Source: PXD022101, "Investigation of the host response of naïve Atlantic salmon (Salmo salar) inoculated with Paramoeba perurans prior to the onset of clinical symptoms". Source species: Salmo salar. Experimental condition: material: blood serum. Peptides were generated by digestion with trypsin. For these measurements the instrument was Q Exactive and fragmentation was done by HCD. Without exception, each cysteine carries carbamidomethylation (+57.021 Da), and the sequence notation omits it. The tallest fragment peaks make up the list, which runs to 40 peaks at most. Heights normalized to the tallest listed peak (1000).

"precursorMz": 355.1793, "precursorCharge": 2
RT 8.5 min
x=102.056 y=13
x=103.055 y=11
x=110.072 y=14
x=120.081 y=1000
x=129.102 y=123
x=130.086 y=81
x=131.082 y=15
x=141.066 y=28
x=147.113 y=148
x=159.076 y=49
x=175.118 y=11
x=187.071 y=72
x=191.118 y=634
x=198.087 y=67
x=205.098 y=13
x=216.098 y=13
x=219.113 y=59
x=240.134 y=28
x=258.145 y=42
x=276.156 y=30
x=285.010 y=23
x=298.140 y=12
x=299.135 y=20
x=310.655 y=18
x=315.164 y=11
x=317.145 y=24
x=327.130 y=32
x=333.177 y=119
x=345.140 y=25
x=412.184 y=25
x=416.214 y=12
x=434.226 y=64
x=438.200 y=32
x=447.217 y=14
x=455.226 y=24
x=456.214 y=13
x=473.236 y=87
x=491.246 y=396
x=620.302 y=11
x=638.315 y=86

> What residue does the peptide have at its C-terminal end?
Lysine [K].

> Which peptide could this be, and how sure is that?
AFGTGEK
Assignment confidence: almost certain, 99%

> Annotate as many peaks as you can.
102.06: E immonium; 120.08: F immonium; 129.10: y1-18; 130.09: y1-17; 131.08: internal-GT-28; 141.07: internal-GT-18; 147.11: y1; 159.08: internal-GT; 187.07: internal-GE; 191.12: a2; 198.09: internal-GTG-18; 205.10: internal-FG; 216.10: internal-GTG; 219.11: b2; 258.15: y2-18; 276.16: y2; 310.66: y6-18^2+; 315.16: y3-18; 333.18: y3; 345.14: internal-GTGE; 416.21: y4-18; 434.23: y4; 473.24: y5-18; 491.25: y5; 620.30: y6-18; 638.32: y6

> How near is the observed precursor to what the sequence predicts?
m/z calculated: 355.1794. Resulting error: -0.3 ppm.